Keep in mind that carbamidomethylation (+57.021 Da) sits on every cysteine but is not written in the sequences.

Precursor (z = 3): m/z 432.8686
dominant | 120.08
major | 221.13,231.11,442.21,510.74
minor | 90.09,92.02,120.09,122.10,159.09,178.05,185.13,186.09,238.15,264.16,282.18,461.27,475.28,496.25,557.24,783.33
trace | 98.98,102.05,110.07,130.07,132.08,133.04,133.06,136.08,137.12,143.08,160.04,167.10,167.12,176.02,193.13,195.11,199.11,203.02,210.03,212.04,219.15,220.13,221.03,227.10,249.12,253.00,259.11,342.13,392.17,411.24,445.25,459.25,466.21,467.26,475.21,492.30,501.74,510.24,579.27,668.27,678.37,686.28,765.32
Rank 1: EFAR(+10.01)PEDCPR(+10.01)
Posterior probability: 99%
Mods: a heavy SILAC label on R4 and a heavy SILAC label on R10; Molecular formula: C41[13C]12H81N9[15N]8O18S; Error: +0.6 ppm; Bonds covered: 7 of 9; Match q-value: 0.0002; Protein match: Protein PRRC2B (PRRC2B, Q5JSZ5); Location: 1114-1123; Organism: Homo sapiens; Stretches of unproven order: E1-F2, A3-R4
Peak assignments:
m/z 102.05: a1+
m/z 120.08: imm. F
m/z 133.04: imm. C(cam)
m/z 167.12: y1-H2O+
m/z 185.13: y1+
m/z 199.11: int. PE-CO
m/z 227.10: int. PE
m/z 238.15: int. AR(+10.01)
m/z 249.12: a2+
m/z 259.11: b2-H2O+
m/z 282.18: y2+
m/z 342.13: int. PED
m/z 392.17: y6++
m/z 442.21: y3+
m/z 466.21: y7-H2O++
m/z 496.25: b4-H2O+
m/z 501.74: y8-H2O++
m/z 510.74: y8++
m/z 557.24: y4+
m/z 668.27: y5-H2O+
m/z 686.28: y5+
m/z 765.32: y6-H2O+
m/z 783.33: y6+

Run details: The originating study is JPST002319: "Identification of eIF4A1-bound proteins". This sample is of Homo sapiens origin. Conditions of this sample: strain: HEK293; material: cells; extract: streptavidin pulldown; silac mix: light naive cells vs heavy SBP-tagged eIF4A1-expressing cells. Digestion was done with trypsin. Acquisition instrument: Q Exactive.